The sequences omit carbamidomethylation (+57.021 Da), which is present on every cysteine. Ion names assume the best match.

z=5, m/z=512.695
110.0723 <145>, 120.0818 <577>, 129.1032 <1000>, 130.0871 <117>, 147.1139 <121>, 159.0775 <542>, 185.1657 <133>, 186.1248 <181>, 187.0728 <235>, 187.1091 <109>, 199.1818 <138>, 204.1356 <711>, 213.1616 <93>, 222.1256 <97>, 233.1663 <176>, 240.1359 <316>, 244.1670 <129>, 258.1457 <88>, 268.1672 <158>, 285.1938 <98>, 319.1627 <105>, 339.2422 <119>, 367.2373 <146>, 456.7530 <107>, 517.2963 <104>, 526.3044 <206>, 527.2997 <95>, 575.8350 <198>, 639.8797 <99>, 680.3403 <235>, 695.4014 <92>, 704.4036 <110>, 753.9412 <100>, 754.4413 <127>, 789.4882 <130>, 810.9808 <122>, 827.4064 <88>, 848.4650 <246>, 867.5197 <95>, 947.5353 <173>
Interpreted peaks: y1+ +K at 147.1139, y2+ +G at 204.1356, y3+ +D at 319.1627, y9++ at 526.3044, y10++ +V at 575.8350, y11++ +K at 639.8797, y12++ +E at 704.4036, y13++ +V at 753.9412, b2+ +DA at 187.0728, b6+ at 680.3403, b7+ +F at 827.4064, b9++ +IL at 527.2997, y1-H2O+ at 129.1032, y1-NH3+ at 130.0871, y2-H2O+ at 186.1248, y2-NH3+ at 187.1091, y9-H2O++ at 517.2963, y12-H2O++ at 695.4014, a2+ at 159.0775, int(LV-CO) at 185.1657, int(LV) at 213.1616, int(EK-H2O) at 240.1359, int(EK) at 258.1457, imm(H) at 110.0723, imm(F) at 120.0818, y13++ isotope at 754.4413
Peptide call: DAEKVHFILVEKVTTRFKVDGK
ID confidence: very strong, 99%
Modifications: none
Source protein: tRNA:m(4)X modification enzyme TRM13 homolog (TRMT13, Q9NUP7)
Protein's organism: Homo sapiens
Observed mass: 2558.439 Da

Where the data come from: Derived from Homo sapiens. Enzymatic digestion was performed using trypsin. Fragmentation mode: HCD.